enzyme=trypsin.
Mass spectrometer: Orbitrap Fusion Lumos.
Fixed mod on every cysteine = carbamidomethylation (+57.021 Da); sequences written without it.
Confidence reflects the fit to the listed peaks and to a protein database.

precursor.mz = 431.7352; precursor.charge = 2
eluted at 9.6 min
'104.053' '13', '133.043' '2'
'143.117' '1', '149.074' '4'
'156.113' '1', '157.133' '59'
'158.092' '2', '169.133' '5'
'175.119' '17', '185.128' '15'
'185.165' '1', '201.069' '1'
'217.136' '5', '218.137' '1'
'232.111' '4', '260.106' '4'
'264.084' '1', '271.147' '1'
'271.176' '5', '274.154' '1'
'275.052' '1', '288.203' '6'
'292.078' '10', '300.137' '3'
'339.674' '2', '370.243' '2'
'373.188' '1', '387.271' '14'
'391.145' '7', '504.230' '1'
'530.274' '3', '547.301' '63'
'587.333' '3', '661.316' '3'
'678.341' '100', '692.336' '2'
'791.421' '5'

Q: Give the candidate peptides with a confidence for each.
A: ALMCVLR
Estimated confidence: 0.99

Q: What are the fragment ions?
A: imm. M = 104.053; imm. C(cam) = 133.043; a2 = 157.133; y1-NH3 = 158.092; y1 = 175.119; b2 = 185.128; int CV-CO = 232.111; int CV = 260.106; int MC-CO = 264.084; y2-NH3 = 271.176; y4²⁺ = 274.154; y2 = 288.203; int MC = 292.078; y5²⁺ = 339.674; y3-NH3 = 370.243; int CVL = 373.188; y3 = 387.271; int MCV = 391.145; int LMCV = 504.230; y4-NH3 = 530.274; y4 = 547.301; y5-NH3 = 661.316; y5 = 678.341; y6 = 791.421

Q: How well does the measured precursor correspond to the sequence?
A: Against the calculated m/z of 431.7355, the error is -0.7 ppm.

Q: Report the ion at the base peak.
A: The peak at m/z 678.341 belongs to y5, i.e. the last 5 residues (MCVLR), charge 1+.

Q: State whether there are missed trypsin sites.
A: No missed sites.

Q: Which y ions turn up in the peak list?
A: y1, y2, y3, y4, y5 and y6.